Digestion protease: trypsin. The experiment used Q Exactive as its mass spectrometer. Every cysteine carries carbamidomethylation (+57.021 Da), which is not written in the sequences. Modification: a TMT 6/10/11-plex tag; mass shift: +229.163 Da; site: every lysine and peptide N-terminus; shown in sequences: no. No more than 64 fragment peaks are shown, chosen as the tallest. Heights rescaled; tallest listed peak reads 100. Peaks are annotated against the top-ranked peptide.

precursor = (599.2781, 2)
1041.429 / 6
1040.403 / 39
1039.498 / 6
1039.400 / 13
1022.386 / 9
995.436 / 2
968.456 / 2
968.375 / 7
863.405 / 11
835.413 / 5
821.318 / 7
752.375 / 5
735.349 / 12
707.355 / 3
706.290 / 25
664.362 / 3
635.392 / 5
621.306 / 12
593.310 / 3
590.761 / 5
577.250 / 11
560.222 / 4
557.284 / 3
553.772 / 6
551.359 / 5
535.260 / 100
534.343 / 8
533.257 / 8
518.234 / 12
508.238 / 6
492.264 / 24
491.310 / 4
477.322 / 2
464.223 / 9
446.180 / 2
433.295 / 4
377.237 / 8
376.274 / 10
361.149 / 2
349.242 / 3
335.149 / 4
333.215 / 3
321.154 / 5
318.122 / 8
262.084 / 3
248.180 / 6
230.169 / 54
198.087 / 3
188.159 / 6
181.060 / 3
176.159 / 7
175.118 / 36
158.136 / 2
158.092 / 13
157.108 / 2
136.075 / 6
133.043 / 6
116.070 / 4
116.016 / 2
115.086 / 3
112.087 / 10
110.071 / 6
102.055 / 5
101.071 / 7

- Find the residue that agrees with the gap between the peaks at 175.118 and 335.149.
  Measured gap 160.031 versus residue mass 160.031: a match to cysteine (C) with carbamidomethylation.

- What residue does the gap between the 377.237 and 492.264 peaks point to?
  The match is aspartate (D): gap 115.027, residue mass 115.027.

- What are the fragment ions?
  y(1): 175.12
y(2): 335.15
y(4): 577.25
y(5): 706.29
y(6): 821.32
b(1): 377.24
b(2): 492.26
b(3): 621.31
b(4): 735.35
b(5): 863.41
y(1)-H2O: 157.11
y(1)-NH3: 158.09
y(2)-NH3: 318.12
y(3)-NH3: 446.18
y(4)-NH3: 560.22
a(1): 349.24
a(3): 593.31
a(4): 707.36
a(5): 835.41
prec-NH3 2+: 590.76
immonium Q: 101.07
immonium E: 102.06
immonium R-NH3: 112.09
immonium C(cam): 133.04
whole tag: 230.17

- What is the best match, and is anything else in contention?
  FDENQCR
Assignment confidence: high, 99%
Also possible: none

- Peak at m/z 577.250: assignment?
  The identity of the m/z 577.250 peak is y(4): the last 4 residues (NQCR), charge 1+.